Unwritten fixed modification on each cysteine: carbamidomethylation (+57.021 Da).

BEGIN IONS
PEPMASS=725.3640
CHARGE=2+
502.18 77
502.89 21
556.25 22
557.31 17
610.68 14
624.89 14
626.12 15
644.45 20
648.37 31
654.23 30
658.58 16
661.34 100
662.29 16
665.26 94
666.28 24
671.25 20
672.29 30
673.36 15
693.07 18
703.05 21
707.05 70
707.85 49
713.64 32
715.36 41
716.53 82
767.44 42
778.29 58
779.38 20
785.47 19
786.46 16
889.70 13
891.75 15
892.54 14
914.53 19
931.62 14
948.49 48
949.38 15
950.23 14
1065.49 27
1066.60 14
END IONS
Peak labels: [(502.18, "y4"), (665.26, "y5 +Y"), (778.29, "y6 +L"), (1065.49, "y9 +SSI"), (672.29, "b7"), (785.47, "b8 +L"), (948.49, "b9 +Y"), (767.44, "b8-H2O"), (716.53, "parent-H2O++"), (666.28, "y5 13C"), (673.36, "b7 13C"), (779.38, "y6 13C"), (949.38, "b9 13C"), (1066.60, "y9 13C")]
Proposed peptides: {"AEAISSILYPDDR": "99%"}
Formula: C63H100N16O23; Calculated monoisotopic mass: 1448.7147 Da; Precursor error: -0.9 ppm; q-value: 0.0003; Stretches of unproven order: A1-I4, S5-I7, P10-R13

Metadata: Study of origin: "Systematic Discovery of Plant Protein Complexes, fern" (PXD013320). The sample was obtained from Ceratopteris richardii. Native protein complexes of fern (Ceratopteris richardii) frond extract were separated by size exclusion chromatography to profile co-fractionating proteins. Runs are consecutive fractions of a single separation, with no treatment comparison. The digestion used trypsin. What were the spectra measured on? Orbitrap Fusion. Fragment tolerance: 0.5 m/z.